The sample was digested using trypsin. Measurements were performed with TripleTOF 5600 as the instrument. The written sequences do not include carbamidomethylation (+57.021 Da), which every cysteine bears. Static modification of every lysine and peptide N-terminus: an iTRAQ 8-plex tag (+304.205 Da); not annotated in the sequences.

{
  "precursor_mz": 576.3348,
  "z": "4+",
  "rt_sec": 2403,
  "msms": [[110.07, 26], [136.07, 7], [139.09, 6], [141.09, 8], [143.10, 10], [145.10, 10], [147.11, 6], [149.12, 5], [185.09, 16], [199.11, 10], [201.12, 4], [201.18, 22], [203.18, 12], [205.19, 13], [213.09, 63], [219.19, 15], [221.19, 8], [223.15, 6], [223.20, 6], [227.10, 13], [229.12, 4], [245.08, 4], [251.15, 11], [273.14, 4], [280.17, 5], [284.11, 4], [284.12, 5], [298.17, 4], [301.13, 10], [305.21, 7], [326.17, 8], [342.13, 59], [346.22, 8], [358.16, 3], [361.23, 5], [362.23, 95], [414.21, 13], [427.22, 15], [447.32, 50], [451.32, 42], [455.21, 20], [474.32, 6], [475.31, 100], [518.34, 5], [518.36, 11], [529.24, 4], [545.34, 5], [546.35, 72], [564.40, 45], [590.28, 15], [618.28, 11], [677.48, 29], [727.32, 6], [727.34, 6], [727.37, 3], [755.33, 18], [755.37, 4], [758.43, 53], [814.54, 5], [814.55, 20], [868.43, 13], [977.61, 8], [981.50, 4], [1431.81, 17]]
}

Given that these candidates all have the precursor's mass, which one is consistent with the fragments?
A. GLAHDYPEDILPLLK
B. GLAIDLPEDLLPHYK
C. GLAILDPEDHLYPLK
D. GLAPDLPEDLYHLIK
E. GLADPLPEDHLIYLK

Candidate D, GLAPDLPEDLYHLIK. b and y ions matched: 6 for A, 5 for B, 5 for C, 10 for D and 7 for E.

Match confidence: confident, 99%
Annotated peaks:
110.07 → Imm-H
136.07 → Imm-Y
185.09 → internal PD-CO
199.11 → internal PE-CO
201.12 → internal DL-CO
213.09 → internal PD
223.15 → internal HL-CO
227.10 → internal PE
229.12 → internal DL
245.08 → internal ED
251.15 → internal HL
273.14 → internal YH-CO
284.12 → internal APD
301.13 → internal YH
326.17 → internal PDL
342.13 → internal PED
358.16 → internal EDL
362.23 → b(1)
414.21 → internal LYH
447.32 → a(2)
451.32 → y(1)
455.21 → internal DLPE
475.31 → b(2)
518.36 → a(3)
529.24 → internal DLYH
546.35 → b(3)
564.40 → y(2)
677.48 → y(3)
755.33 → internal PEDLYH
758.43 → b(5)
814.54 → y(4)
977.61 → y(5)
1431.81 → y(9)